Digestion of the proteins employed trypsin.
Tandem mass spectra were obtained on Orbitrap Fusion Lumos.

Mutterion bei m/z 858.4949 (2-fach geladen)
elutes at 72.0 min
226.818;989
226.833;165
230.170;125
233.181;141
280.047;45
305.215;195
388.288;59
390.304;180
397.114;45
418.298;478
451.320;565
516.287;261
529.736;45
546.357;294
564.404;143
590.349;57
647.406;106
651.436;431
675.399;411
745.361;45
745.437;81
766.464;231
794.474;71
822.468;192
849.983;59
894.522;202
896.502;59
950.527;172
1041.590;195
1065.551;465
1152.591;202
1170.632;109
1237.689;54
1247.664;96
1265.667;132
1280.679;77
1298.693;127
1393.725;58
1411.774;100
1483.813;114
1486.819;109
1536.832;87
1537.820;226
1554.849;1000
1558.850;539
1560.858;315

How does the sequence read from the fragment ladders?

Precursor neutral mass is 1714.975 Da (m/z 858.4949, charge state 2+).

y ions read from the C-terminal end; the starting point is water plus a proton (19.018):
y1 451.320: +432.302 = K(+304.21)
y2 564.404: +113.084 = L/I
y3 651.436: +87.032 = S
y4 766.464: +115.028 = D
y5 894.522: +128.058 = Q
y6 1041.590: +147.068 = F
y7 1170.632: +129.042 = E
y8 1298.693: +128.061 = Q
Remainder from the last y ion to MH+: 417.29 = L/I with the terminal +304.21

b-ion ladder, read starting at the N-terminus, from a single proton (1.007):
b1 418.298: +417.291 = L/I with the terminal +304.21
b2 546.357: +128.059 = Q
b3 675.399: +129.042 = E
b4 822.468: +147.069 = F
b5 950.527: +128.059 = Q
b6 1065.551: +115.024 = D
b7 1152.591: +87.040 = S
b8 1265.667: +113.076 = L/I
From the last b ion to the whole peptide (MH+, less water): 432.30 = K(+304.21)

Matched to (tmtpro)-LQEFQDSLK(tmtpro), 1714.975 Da calc. Caveat: nothing in these steps tells L from I.

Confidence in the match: very strong, 99%
Ions assigned: 305.215 is tag ion, 390.304 is a1, 418.298 is b1, 451.320 is y1, 546.357 is b2, 564.404 is y2, 647.406 is a3, 651.436 is y3, 675.399 is b3, 766.464 is y4, 794.474 is a4, 822.468 is b4, 849.983 is precursor-NH3(2+), 894.522 is y5, 950.527 is b5, 1041.590 is y6, 1065.551 is b6, 1152.591 is b7, 1170.632 is y7, 1247.664 is b8-H2O, 1265.667 is b8, 1280.679 is y8-H2O, 1298.693 is y8